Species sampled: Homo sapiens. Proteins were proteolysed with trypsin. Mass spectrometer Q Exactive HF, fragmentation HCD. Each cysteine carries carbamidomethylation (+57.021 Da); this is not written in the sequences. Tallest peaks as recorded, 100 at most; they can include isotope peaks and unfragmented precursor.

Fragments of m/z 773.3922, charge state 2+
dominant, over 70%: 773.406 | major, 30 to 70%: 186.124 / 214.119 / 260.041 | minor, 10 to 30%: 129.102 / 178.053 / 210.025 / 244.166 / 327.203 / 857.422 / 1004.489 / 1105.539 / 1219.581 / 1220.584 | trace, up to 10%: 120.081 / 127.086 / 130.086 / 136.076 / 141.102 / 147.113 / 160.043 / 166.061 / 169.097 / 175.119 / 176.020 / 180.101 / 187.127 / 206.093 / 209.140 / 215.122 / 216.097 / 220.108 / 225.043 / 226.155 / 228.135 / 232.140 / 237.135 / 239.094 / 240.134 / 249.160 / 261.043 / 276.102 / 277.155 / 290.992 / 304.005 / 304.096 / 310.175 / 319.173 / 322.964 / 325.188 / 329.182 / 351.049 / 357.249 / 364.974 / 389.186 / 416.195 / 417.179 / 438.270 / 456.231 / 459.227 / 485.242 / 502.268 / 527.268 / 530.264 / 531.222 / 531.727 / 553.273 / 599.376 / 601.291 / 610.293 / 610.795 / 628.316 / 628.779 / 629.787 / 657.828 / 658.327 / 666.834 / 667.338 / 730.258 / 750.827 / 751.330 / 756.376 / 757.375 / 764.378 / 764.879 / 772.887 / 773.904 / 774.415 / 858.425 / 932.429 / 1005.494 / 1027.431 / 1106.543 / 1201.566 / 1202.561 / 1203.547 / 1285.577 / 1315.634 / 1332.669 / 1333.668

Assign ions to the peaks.
175.119 = y1 +R | 232.140 = y2 +G | 319.173 = y3 +S | 456.231 = y4 +H | 527.268 = y5 +A | 628.316 = y6 +T | 756.376 = y7 +Q | 857.422 = y8 +T | 1004.489 = y9 +F | 1105.539 = y10 +T | 553.273 = y10++ | 1219.581 = y11 +N | 610.293 = y11++ | 1332.669 = y12 +I | 666.834 = y12++ | 214.119 = b2 +NV | 327.203 = b3 +I | 657.828 = b12++ | 1201.566 = y11-H2O | 1202.561 = y11-NH3 | 601.291 = y11-H2O++ | 1315.634 = y12-NH3 | 658.327 = y12-NH3++ | 310.175 = b3-NH3 | 186.124 = a2 | 764.879 = p-NH3++ | 216.097 = internal NT | 228.135 = internal IN | 329.182 = internal INT | 120.081 = immonium F | 187.127 = a2 iso1 | 215.122 = b2 iso1 | 610.795 = y11++ iso1 | 667.338 = y12++ iso1 | 757.375 = y7 iso1 | 858.425 = y8 iso1 | 1005.494 = y9 iso1 | 1106.543 = y10 iso1 | 1220.584 = y11 iso1 | 1333.668 = y12 iso1

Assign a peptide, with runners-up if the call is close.
NVINTFTQTAHSGR [near certain]

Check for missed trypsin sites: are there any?
No missed cleavages.